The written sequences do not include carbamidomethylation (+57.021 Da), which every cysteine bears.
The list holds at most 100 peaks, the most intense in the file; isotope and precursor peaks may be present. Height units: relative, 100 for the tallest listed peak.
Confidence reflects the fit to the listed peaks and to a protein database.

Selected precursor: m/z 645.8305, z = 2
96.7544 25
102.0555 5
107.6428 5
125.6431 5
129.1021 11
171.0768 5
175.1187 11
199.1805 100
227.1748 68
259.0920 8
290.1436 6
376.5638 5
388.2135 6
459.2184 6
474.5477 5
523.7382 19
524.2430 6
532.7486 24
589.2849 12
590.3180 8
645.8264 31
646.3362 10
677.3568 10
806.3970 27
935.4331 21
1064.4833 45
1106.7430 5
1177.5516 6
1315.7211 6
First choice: ILEEESTAKDR
Confidence in the match: very strong
PTMs: none
Calculated mass: 1289.6463 Da
Mass error: +0.1 ppm
Matched intensity: 82%
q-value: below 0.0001
Protein: Uncharacterized protein (TRIADDRAFT_62630, B3SED8)
Peak identities:
ion	m/z
immonium E	102.06
y1	175.12
a2	199.18
b2	227.17
internal-EE	259.09
y2	290.14
y8-H2O 2+	459.22
y9-H2O 2+	523.74
y9-H2O 2+ isotope	524.24
y9 2+	532.75
y10 2+	589.28
y5	590.32
parent 2+	645.83
y6	677.36
y7	806.40
y8	935.43
y9	1064.48
y10	1177.55

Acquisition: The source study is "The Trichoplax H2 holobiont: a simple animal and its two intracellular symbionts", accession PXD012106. The sample was sourced from Trichoplax sp. H2. Sample details: material: whole animals. Protease used: trypsin. Mass spectrometer: Q Exactive. Fragmentation method: HCD.